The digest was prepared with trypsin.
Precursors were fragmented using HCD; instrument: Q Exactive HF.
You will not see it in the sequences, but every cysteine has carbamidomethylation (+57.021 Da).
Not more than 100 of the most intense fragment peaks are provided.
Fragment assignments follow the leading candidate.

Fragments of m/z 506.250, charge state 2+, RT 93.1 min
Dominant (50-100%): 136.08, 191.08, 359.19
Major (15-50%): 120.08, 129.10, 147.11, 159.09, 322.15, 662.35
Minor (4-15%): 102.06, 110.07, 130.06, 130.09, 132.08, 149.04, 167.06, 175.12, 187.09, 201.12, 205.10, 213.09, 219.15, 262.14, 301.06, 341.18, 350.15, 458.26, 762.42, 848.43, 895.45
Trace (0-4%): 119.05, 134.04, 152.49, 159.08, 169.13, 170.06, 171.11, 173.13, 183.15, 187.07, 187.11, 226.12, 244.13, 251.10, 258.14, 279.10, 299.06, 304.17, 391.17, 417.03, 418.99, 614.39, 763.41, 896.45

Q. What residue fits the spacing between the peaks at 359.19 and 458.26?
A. Subtraction gives 99.07, which matches the residue mass of valine (V) (99.07).

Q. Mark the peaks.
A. y1 (147.11); y2 (262.14); y3 (359.19); y4 (458.26); y6 (662.35); y7 (848.43); b2 (350.15); y1-H2O (129.10); y1-NH3 (130.09); y2-H2O (244.13); y3-H2O (341.18); a2 (322.15); internal GF (205.10); internal PD (213.09); internal GFV (304.17); internal WGF (391.17); immonium F (120.08); immonium Y (136.08); immonium W (159.09)

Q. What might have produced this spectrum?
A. YWGFVPDK
Posterior probability: 99%
Other candidates: none

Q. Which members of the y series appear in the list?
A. y1, y2, y3, y4, y6 and y7.

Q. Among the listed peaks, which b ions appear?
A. b2.

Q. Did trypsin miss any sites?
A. Missed cleavages: none.